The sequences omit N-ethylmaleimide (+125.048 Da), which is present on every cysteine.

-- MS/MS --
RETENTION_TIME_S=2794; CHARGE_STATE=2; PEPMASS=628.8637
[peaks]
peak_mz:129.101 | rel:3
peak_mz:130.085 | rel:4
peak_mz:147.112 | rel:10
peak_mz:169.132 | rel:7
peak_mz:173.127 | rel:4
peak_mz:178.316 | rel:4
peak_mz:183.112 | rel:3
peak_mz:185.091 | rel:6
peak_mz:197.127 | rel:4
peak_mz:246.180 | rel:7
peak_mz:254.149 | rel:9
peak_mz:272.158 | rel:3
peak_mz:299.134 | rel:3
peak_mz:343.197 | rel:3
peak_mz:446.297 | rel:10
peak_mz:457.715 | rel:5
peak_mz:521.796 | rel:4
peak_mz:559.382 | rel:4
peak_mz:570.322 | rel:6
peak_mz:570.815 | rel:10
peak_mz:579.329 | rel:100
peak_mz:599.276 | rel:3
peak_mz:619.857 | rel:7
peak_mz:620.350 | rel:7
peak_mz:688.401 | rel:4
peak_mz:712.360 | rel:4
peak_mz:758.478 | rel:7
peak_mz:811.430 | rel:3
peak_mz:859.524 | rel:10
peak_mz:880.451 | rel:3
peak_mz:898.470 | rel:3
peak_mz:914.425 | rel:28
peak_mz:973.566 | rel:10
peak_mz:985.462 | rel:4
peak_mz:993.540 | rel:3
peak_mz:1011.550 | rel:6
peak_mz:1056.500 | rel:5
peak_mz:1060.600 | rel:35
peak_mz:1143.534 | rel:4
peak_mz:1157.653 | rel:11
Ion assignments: y1 at 147.112, y2 at 246.180, y4 at 446.297, y5 at 559.382, y7 at 758.478, y8 at 859.524, y9 at 973.566, y10 at 1060.600, y11 at 1157.653, y11^2 at 579.329, b2 at 197.127, b8 at 811.430, b9 at 898.470, b10 at 1011.550, y1-H2O at 129.101, y1-NH3 at 130.085, y10-H2O^2 at 521.796, y11-H2O^2 at 570.322, y11-NH3^2 at 570.815, b9-H2O at 880.451, b10-H2O at 993.540, a2 at 169.132, precursor-H2O^2 at 619.857, precursor-NH3^2 at 620.350, internal PS at 185.091, internal PSN at 299.134, internal PSNTQA at 599.276
Putative IDs:
  VPSNTQAISLVK - very strong, 99%
Elemental formula: C55H97N15O18; Calculated mass: 1255.7136 Da; Error: -0.6 ppm; Intensity explained: 78%; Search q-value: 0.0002; Precursor neutral mass: 1255.713 Da; Residues whose order the peaks leave open: Q6-A7
Likely co-fragmented peptide: LSAAPSFYSADK (2+, m/z 628.81): b3 at 272.158, b4 at 343.197, y8 at 914.425, y9 at 985.462, y10 at 1056.500, y11 at 1143.534

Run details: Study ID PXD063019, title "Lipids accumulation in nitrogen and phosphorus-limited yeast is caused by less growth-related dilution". Species listed for the study: Yarrowia lipolytica and Rhodotorula toruloides. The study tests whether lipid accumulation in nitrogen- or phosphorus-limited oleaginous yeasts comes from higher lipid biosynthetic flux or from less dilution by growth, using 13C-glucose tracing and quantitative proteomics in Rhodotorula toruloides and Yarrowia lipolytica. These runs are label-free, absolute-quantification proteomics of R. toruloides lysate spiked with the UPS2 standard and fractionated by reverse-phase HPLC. Conditions of this sample: strain: IFO0880; material: cells; method: label-free data-dependent acquisition, Orbitrap Fusion Lumos. The peptides come from proteins digested with trypsin. Which fragmentation method? HCD.